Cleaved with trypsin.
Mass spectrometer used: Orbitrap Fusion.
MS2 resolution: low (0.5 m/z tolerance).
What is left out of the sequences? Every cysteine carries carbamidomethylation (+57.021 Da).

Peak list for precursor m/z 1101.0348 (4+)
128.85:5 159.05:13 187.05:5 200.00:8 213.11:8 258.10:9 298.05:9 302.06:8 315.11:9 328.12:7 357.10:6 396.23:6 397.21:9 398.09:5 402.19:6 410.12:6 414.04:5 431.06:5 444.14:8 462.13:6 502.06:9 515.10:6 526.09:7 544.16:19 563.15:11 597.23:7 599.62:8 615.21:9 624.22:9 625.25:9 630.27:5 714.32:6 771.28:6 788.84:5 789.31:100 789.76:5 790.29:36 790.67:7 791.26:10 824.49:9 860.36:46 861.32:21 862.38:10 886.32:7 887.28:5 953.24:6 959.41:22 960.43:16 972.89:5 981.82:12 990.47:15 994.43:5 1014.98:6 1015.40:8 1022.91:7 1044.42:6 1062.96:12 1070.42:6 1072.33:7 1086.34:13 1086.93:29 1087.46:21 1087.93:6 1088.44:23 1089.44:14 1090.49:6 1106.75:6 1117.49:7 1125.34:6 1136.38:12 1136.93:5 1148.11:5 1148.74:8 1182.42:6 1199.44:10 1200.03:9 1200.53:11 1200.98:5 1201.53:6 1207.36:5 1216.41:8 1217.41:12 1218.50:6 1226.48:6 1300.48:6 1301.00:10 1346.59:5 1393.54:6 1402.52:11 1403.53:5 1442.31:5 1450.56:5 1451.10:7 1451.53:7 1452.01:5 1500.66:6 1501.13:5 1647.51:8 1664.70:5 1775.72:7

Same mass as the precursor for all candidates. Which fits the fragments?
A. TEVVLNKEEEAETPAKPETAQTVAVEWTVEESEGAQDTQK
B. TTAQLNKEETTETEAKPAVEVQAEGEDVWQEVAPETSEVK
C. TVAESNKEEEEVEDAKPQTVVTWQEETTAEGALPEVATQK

Result: B, TTAQLNKEETTETEAKPAVEVQAEGEDVWQEVAPETSEVK. For the b and y ions, the match counts are 3 for A, 31 for B and 10 for C.

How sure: 0.99
Explained peaks: 159.05 (imm(W)), 315.11 (b6^2), 357.10 (y3-H2O), 402.19 (b4), 462.13 (y4), 515.10 (b5), 563.15 (y5), 771.28 (y7-H2O), 788.84 (b14^2), 789.31 (y7), 824.49 (b15^2), 860.36 (y8), 861.32 (y8 M+1), 886.32 (b8), 959.41 (y9), 960.43 (y9 M+1), 1015.40 (b9), 1070.42 (y10-H2O), 1086.93 (b20^2), 1088.44 (y10), 1089.44 (y10 M+1), 1136.38 (b21^2), 1199.44 (y11-NH3 or b11-H2O), 1200.03 (b22^2), 1216.41 (y11), 1217.41 (b11), 1218.50 (b11 M+1), 1226.48 (b23-H2O^2), 1346.59 (b12), 1402.52 (y12), 1403.53 (y12 M+1), 1450.56 (b27^2), 1775.72 (b16)